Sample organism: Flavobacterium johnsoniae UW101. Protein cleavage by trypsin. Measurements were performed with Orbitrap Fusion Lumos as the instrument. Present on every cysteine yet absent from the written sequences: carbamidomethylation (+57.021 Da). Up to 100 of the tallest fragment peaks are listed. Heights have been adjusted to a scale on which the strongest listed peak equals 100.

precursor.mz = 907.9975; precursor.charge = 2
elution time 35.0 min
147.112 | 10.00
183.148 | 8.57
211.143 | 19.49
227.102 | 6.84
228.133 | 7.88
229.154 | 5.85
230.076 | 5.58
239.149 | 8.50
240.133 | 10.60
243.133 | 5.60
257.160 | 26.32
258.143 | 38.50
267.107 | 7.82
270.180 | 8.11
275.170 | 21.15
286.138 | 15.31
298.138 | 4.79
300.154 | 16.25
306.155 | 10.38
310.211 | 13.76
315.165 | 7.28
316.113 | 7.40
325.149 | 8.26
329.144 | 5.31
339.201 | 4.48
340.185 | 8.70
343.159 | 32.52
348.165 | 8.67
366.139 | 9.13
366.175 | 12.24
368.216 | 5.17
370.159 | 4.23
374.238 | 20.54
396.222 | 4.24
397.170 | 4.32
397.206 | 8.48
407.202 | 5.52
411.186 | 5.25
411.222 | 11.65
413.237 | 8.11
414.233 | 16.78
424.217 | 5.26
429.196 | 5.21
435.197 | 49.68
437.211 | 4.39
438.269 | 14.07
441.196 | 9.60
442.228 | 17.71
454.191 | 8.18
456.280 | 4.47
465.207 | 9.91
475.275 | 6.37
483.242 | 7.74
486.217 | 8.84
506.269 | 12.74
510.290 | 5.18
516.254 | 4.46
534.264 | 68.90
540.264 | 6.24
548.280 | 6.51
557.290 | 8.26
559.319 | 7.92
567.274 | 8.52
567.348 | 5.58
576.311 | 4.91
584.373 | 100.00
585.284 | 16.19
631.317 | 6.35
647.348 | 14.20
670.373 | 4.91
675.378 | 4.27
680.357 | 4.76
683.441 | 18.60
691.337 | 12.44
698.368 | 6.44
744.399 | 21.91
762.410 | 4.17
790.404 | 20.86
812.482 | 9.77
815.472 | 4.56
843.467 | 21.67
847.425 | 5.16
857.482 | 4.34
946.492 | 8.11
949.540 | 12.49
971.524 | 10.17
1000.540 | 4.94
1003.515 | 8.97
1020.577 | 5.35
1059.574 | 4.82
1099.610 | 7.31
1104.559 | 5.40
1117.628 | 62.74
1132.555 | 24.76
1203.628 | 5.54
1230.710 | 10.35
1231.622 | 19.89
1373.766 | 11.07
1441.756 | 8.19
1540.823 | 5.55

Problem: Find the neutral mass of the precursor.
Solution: Computed: 1813.980 Da. Method: (m/z − 1.00728) × 2.

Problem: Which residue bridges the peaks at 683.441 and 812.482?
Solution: The spacing comes out at 129.041. That corresponds to glutamate (E), residue mass 129.043.

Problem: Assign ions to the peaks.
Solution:
584.373,y5
534.264,int. PAHEV
1117.628,y10
435.197,int. PAHE
258.143,a3
343.159,b4
257.160,y2-18
1132.555,b11
275.170,y2
374.238,y3
1231.622,b12
211.143,int. LP
683.441,y6
442.228,b5
414.233,a5
300.154,int. GVE(me)
585.284,b6
286.138,b3
438.269,int. PLVQ
310.211,int. VPL
949.540,y8
366.175,int. HEV
1373.766,y12
306.155,int. PAH
1230.710,y11
147.112,y1
812.482,y7
1003.515,b10
348.165,int. HEV-18
183.148,int. LP-28
567.274,b6-18
325.149,b4-18
557.290,a6
1441.756,b14
270.180,int. LGV
413.237,int. LGVE(me)
559.319,y10(2+)
228.133,int. VQ
267.107,int. HE
1099.610,y10-18
315.165,a4
698.368,b7
475.275,y8(2+)
631.317,int. PAHEVP
243.133,int. VE(me)
567.348,y5-17
1540.823,b15
1203.628,a12
1104.559,a11
1020.577,y9
424.217,b5-18
670.373,a7
680.357,b7-18
437.211,int. AHEV

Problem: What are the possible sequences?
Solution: GDLGVE(me)LPAHEVPLVQK - very likely, 90%

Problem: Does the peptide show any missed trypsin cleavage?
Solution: The peptide contains none.

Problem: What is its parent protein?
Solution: Pyruvate kinase (Fjoh_1141, A5FKV1), residues 247 to 263.

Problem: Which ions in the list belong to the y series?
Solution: y1, y2, y3, y5, y6, y7, y8, y9, y10, y11 and y12.

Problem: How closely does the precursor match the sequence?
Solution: Calculated m/z: 908.0042; error: -7.4 ppm.